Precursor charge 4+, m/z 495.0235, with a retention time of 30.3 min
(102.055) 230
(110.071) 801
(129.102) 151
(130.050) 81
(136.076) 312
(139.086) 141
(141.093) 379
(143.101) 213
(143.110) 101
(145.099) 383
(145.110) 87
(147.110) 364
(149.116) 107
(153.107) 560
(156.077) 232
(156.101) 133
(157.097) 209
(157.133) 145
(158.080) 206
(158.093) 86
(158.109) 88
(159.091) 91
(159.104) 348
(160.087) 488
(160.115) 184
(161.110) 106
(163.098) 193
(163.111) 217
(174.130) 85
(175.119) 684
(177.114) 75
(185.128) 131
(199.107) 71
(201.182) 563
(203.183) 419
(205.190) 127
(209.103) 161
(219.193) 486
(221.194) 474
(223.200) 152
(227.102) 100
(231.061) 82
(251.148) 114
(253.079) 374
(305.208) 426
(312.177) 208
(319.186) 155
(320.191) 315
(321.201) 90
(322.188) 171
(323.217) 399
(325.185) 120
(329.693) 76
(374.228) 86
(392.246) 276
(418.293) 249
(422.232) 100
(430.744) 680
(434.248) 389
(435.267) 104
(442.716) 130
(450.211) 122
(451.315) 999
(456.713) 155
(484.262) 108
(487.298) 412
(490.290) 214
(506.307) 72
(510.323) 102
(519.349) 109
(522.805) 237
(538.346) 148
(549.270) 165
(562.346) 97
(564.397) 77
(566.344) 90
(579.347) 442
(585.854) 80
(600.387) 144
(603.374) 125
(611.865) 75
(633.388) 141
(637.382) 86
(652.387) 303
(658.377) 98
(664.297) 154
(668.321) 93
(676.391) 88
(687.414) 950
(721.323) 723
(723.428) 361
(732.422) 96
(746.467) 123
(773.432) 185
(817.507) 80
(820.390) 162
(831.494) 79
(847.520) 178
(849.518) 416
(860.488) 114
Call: [+304.2054]-EDDGVLAIHANSK[+304.2054] (99%)
Mods: an iTRAQ 8-plex tag on the N-terminus and an iTRAQ 8-plex tag on K13
Theoretical neutral mass: 1976.0788 Da
Intensity explained: 28%
Backbone bonds with an ion: 11 of 12
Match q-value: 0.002
Neutral mass: 1976.065 Da
Order not shown by the fragments: A7-I8
Peak assignments:
mz,ion
451.315,y1
110.071,immonium H
721.323,b4
430.744,y5++
579.347,y8++
305.208,intact tag
434.248,b1
723.428,y4
652.387,y3
522.805,y7++
102.055,immonium E
549.270,b2
820.390,b5
664.297,b3
538.346,y2
860.488,y5
435.267,internal LAIH
422.232,y5-NH3++

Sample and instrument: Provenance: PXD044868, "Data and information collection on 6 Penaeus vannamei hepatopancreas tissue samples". The origin of the sample is Penaeus vannamei. The sample: material: hepatopancreas; treatment: white spot syndrome virus infection; time: 12 h post infection. Enzyme used for proteolysis: trypsin. What were the spectra measured on? Q Exactive HF.